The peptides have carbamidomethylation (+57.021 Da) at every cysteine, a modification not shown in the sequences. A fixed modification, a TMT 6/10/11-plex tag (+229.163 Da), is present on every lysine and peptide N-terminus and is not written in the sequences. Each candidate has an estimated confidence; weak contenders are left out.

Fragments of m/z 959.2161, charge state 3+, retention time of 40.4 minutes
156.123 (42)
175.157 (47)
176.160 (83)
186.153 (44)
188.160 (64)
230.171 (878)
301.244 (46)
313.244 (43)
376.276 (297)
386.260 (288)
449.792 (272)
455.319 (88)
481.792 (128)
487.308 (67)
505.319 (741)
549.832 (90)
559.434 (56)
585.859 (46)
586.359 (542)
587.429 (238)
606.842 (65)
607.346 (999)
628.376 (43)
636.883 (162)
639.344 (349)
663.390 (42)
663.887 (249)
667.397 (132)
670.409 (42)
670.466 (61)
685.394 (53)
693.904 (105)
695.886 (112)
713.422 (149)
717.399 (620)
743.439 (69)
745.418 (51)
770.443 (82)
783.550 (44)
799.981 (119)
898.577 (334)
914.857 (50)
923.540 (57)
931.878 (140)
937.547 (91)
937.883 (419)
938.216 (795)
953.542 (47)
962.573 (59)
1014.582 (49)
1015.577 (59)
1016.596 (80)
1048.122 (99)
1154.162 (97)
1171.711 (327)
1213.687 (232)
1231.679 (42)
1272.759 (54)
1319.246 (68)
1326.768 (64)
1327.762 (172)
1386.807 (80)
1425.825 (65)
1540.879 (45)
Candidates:
1. KM(ox)LDAEDIVNTPKPDEK, confident
Theoretical neutral mass: 2874.6184 Da
Precursor mass error: +2.8 ppm
Explained intensity: 65%
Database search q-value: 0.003
Protein: Alpha-actinin-3 (Actn3, O88990)
Observed mass: 2874.626 Da
Specificity: one end was not made by the enzyme
Order not shown by the fragments: M2-D4, A5-D7, P12-K13, P14-D15
Labelled peaks: 376.276 = y1+ | 505.319 = y2+ | 717.399 = y4+ | 1171.711 = y6+ | 586.359 = y6++ | 1272.759 = y7+ | 636.883 = y7++ | 1386.807 = y8+ | 693.904 = y8++ | 743.439 = y9++ | 799.981 = y10++ | 587.429 = b1+ | 962.573 = b4+ | 481.792 = b4++ | 639.344 = b7++ | 695.886 = b8++ | 745.418 = b9++ | 487.308 = y2-H2O+ | 685.394 = y8-NH3++ | 670.466 = b2-CH4SO+ | 783.550 = b3-CH4SO+ | 898.577 = b4-CH4SO+ | 1213.687 = b7-CH4SO+ | 1326.768 = b8-CH4SO+ | 559.434 = a1+ | 937.883 = p-CH4SO+++ | 953.542 = p-NH3+++ | 667.397 = internal PKPD | 670.409 = internal NTPK | 230.171 = whole tag | 938.216 = p-CH4SO+++ isotope

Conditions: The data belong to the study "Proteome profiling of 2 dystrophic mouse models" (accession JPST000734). The sample was prepared from Mus musculus. Experimental condition: strain: C57BL/6 background; material: tibialis anterior muscle; health: mixed: healthy and Duchenne muscular dystrophy models; time: 16 weeks of age; multiplexed genotypes: wild type, mdx, mdx52 (3 mice each); fraction: IEF fraction 51. Peptides were produced with trypsin as the protease. For these measurements the instrument was Q Exactive and fragmentation was done by HCD.